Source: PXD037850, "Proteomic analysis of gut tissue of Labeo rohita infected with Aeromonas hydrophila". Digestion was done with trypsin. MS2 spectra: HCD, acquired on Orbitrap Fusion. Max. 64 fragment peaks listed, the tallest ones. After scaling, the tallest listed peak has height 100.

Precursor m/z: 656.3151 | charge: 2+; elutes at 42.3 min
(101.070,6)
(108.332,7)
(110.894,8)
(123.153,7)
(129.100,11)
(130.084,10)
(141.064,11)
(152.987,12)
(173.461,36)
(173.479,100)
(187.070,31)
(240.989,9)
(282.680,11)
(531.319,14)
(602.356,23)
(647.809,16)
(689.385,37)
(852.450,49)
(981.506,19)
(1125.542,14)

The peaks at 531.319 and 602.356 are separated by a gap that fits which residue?
With a residue mass of 71.037, alanine (A) matches the gap of 71.037.

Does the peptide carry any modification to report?
No modification to report.

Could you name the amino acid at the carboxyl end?
R, that is, arginine.

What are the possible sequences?
GEGSEYSAAVSVR - 99%

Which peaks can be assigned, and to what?
531.319 y5; 602.356 y6; 689.385 y7; 852.450 y8; 1125.542 y11; 187.070 b2

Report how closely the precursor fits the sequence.
The calculated m/z equals 656.3124; accordingly, the error equals +4.1 ppm.

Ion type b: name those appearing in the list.
b2.

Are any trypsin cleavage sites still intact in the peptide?
None were missed.